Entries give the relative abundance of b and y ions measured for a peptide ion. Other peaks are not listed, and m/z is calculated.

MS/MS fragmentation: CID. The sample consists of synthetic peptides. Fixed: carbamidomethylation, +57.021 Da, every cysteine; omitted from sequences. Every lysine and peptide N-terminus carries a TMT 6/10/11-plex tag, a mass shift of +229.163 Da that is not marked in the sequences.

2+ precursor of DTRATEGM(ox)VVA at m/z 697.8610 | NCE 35
• m_z=345.197, y=23, ann=b1
• m_z=387.719, y=1, ann=b5^2
• m_z=452.240, y=20, ann=b6^2
• m_z=480.751, y=3, ann=b7^2
• m_z=554.269, y=21, ann=b8^2
• m_z=602.346, y=2, ann=b3
• m_z=603.803, y=32, ann=b9^2
• m_z=621.291, y=64, ann=y6
• m_z=653.337, y=100, ann=b10^2
• m_z=673.383, y=2, ann=b4
• m_z=774.431, y=2, ann=b5
• m_z=903.473, y=6, ann=b6
• m_z=960.495, y=1, ann=b7
• m_z=1050.525, y=19, ann=y10
• m_z=1107.530, y=2, ann=b8
• m_z=1206.599, y=2, ann=b9

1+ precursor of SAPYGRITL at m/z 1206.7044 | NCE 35
• m_z=388.239, y=18, ann=b2
• m_z=485.292, y=4, ann=b3
• m_z=502.335, y=3, ann=y4
• m_z=559.356, y=5, ann=y5
• m_z=648.355, y=20, ann=b4
• m_z=705.377, y=14, ann=b5
• m_z=722.420, y=15, ann=y6
• m_z=819.472, y=100, ann=y7
• m_z=861.478, y=73, ann=b6
• m_z=890.509, y=25, ann=y8
• m_z=974.562, y=18, ann=b7
• m_z=1075.610, y=46, ann=b8

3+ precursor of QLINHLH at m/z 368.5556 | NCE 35
• m_z=156.077, y=10, ann=y1
• m_z=203.614, y=3, ann=y3^2
• m_z=260.635, y=15, ann=y4^2
• m_z=269.161, y=9, ann=y2
• m_z=317.177, y=6, ann=y5^2
• m_z=358.229, y=30, ann=b1
• m_z=406.220, y=12, ann=y3
• m_z=418.253, y=19, ann=b5^2
• m_z=471.313, y=100, ann=b2
• m_z=474.795, y=17, ann=b6^2
• m_z=520.263, y=79, ann=y4
• m_z=584.397, y=13, ann=b3
• m_z=633.347, y=4, ann=y5
• m_z=698.440, y=5, ann=b4

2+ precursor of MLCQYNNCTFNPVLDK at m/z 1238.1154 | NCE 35
• m_z=361.211, y=7, ann=b1
• m_z=376.276, y=53, ann=y1
• m_z=474.295, y=15, ann=b2
• m_z=491.303, y=22, ann=y2
• m_z=604.387, y=33, ann=y3
• m_z=634.325, y=20, ann=b3
• m_z=703.455, y=4, ann=y4
• m_z=762.384, y=36, ann=b4
• m_z=800.508, y=100, ann=y5
• m_z=914.551, y=42, ann=y6
• m_z=921.456, y=1, ann=y13^2
• m_z=925.447, y=33, ann=b5
• m_z=1039.490, y=36, ann=b6
• m_z=1058.014, y=2, ann=y15^2
• m_z=1061.619, y=45, ann=y7
• m_z=1153.533, y=32, ann=b7
• m_z=1162.667, y=34, ann=y8
• m_z=1313.564, y=19, ann=b8
• m_z=1322.698, y=19, ann=y9
• m_z=1414.611, y=19, ann=b9
• m_z=1436.740, y=23, ann=y10
• m_z=1550.783, y=31, ann=y11
• m_z=1561.680, y=30, ann=b10
• m_z=1675.723, y=89, ann=b11
• m_z=1713.847, y=18, ann=y12
• m_z=1772.776, y=3, ann=b12
• m_z=1841.905, y=9, ann=y13
• m_z=1871.844, y=23, ann=b13
• m_z=1984.928, y=17, ann=b14

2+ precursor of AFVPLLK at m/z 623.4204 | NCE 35
• m_z=301.207, y=12, ann=b1
• m_z=376.276, y=13, ann=y1
• m_z=448.276, y=46, ann=b2
• m_z=489.360, y=9, ann=y2
• m_z=547.344, y=68, ann=b3
• m_z=602.444, y=3, ann=y3
• m_z=644.397, y=1, ann=b4
• m_z=699.497, y=100, ann=y4
• m_z=757.481, y=6, ann=b5
• m_z=798.565, y=17, ann=y5
• m_z=870.565, y=8, ann=b6
• m_z=945.633, y=17, ann=y6